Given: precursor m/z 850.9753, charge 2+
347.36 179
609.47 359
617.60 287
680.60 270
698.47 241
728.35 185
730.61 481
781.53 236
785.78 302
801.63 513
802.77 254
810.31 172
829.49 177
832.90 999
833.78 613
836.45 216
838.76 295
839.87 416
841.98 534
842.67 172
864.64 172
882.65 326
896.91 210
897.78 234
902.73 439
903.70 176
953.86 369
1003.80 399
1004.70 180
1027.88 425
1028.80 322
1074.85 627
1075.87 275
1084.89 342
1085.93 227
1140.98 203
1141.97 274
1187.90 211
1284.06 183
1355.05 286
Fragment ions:
347.36  y3 +AEK
617.60  y6 +QAA
730.61  y7 +I
801.63  y8 +A
902.73  y9 +T
1003.80  y10 +T
1074.85  y11 +A
1187.90  y12 +I
1084.89  b11
1284.06  b13 +QA
1355.05  b14 +A
728.35  y15-H2O^2+
680.60  b7-H2O
882.65  b9-H2O
953.86  b10-H2O
841.98  precursor-H2O^2+
802.77  y8 M+1
903.70  y9 M+1
1004.70  y10 M+1
1075.87  y11 M+1
1085.93  b11 M+1
Putative IDs:
* DIIATIATTAIQAAAEK	secure, 99%
Modifications: none
Elemental formula: C74H129N19O26
Theoretical neutral mass: 1699.9356 Da
Mass error: +0.3 ppm
Explained intensity: 53%
Backbone bonds with an ion: 9 of 16
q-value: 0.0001
Protein: Phosphate acetyltransferase (SELMODRAFT_91864, D8RE38)
Location: 311-327
Organism: Selaginella moellendorffii

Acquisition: The sample under study is from Selaginella moellendorffii. Sample conditions: run type: fraction series; material: green tissue; extract: native protein extract, size exclusion chromatography; fraction: SEC fraction 20. Digest: trypsin. Instrument: Orbitrap Fusion Lumos. Expect fragment mass errors of up to 0.5 m/z.